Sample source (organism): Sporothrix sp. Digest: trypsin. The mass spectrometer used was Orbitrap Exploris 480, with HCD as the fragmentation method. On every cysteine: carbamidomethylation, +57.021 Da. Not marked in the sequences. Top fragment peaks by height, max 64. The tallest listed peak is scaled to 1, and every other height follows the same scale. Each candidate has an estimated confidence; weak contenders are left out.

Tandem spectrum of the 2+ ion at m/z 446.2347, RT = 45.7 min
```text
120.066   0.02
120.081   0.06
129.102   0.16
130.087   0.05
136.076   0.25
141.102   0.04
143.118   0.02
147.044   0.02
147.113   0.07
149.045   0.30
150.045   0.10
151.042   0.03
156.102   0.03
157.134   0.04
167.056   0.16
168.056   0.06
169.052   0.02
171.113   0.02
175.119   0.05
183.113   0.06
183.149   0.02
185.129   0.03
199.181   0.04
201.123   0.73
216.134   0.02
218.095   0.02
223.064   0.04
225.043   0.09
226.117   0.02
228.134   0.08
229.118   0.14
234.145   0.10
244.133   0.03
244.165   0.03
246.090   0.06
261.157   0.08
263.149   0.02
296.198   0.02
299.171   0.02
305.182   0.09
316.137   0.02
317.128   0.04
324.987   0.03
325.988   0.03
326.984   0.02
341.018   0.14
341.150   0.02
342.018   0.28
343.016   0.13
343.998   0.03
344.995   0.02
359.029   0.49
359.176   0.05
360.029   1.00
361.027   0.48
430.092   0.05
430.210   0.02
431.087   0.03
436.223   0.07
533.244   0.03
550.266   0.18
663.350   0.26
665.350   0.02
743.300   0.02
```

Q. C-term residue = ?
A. Lysine (K)

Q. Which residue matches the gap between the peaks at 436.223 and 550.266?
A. The spacing of 114.043 matches asparagine (N), whose residue mass is 114.043.

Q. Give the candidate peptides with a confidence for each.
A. {"DLINMASK": "99%"}

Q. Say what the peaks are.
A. 129.102 (y1-H2O), 130.087 (y1-NH3), 147.113 (y1), 201.123 (a2), 216.134 (y2-H2O), 229.118 (b2), 234.145 (y2), 305.182 (y3), 317.128 (int NMA), 359.176 (int INM), 430.210 (int INMA), 436.223 (y4), 533.244 (y5-NH3), 550.266 (y5), 663.350 (y6)

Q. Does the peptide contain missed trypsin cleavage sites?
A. No missed sites.

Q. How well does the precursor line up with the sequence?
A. The error is +1.9 ppm relative to the theoretical m/z of 446.2339.

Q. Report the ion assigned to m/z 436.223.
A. The ion observed at m/z 436.223 is y4. It represents the last 4 residues (MASK), charge 1+.